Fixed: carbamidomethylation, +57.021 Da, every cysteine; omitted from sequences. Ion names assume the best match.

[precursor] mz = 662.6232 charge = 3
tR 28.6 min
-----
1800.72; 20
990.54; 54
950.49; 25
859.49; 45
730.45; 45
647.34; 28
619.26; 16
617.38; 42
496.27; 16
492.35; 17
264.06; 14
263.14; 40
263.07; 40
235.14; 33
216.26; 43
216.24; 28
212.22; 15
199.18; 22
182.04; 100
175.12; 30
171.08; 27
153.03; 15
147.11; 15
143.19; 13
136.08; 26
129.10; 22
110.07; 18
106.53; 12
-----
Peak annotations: y1 (175.12); y5 (617.38); y6 (730.45); y7 (859.49); y8 (990.54); b2 (263.07)
Putative peptide: DM[+15.9949]CGGCDALMELNSLKR
Conf.: strong
Could also be: none
Modified residues: oxidation on M2 | Formula: C77H132N24O29S4 | Mass error: +0.1 ppm | Matched intensity: 31% | Backbone bonds with an ion: 6 of 16 | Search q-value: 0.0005 | From protein: Polar tube protein 2 (H312_03393, A0A059EWU7) | Position in protein: 264-280 | Taxon: Anncaliia algerae

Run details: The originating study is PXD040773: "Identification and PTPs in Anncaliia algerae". Species: Anncaliia algerae. Conditions of this sample: material: purified polar tubes from germinated spores; extract: sequential extract: 2.5% SDS, then 2.5% SDS with 100 mM DTT. The protease here was trypsin. MS/MS on Q Exactive HF, fragmentation by HCD.